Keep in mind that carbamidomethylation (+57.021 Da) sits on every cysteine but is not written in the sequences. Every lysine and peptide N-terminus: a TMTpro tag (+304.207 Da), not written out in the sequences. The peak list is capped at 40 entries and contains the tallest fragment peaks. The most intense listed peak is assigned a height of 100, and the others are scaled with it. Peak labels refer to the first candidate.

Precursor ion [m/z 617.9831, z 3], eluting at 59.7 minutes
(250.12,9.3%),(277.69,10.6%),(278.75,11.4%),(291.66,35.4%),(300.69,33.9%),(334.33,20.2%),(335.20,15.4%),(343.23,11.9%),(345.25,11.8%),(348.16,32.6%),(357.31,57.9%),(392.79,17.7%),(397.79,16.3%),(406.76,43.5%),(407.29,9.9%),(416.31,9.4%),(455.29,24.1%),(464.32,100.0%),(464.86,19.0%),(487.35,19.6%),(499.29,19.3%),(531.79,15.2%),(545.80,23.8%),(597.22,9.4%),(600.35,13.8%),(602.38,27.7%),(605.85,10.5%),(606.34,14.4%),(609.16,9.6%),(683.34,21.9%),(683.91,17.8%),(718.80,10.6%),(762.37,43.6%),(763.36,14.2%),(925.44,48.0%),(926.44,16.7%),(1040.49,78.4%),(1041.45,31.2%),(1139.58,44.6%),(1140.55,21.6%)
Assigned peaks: 345.25 = y3+ | 416.31 = y4+ | 487.35 = y5+ | 602.38 = y6+ | 762.37 = y7+ | 925.44 = y8+ | 1040.49 = y9+ | 1139.58 = y10+ | 499.29 = b2+ | 250.12 = b2++ | 600.35 = b3+ | 300.69 = b3++ | 357.31 = b4++ | 406.76 = b5++ | 464.32 = b6++ | 545.80 = b7++ | 683.34 = b9++ | 718.80 = b10++ | 334.33 = a1+ | 763.36 = y7+ isotope | 926.44 = y8+ isotope | 1041.45 = y9+ isotope | 1140.55 = y10+ isotope
Best match: GHTLVDYCDAAGIR [99%]
Chemical formula: C73[13C]7H127N21[15N]2O25S; Calculated mass: 1850.9270 Da; Precursor error: +0.3 ppm; Explained intensity: 72%; Protein match: Oxidoreductase (KY5_4724, A0A291QDQ1); Neutral mass: 1850.927 Da

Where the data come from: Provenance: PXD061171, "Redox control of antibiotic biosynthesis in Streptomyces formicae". Sample from Streptomyces formicae. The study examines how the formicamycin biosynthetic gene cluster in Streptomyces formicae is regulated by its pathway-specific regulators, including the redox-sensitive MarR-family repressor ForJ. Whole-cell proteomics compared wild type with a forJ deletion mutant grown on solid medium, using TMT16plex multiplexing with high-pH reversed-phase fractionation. Experimental condition: material: whole-cell biomass; medium: SFM agar; time: 5 days growth. Protease for the digest: trypsin. MS instrument: Orbitrap Eclipse | fragmentation: CID. Fragments were measured at unit resolution, so match them within 0.5 m/z.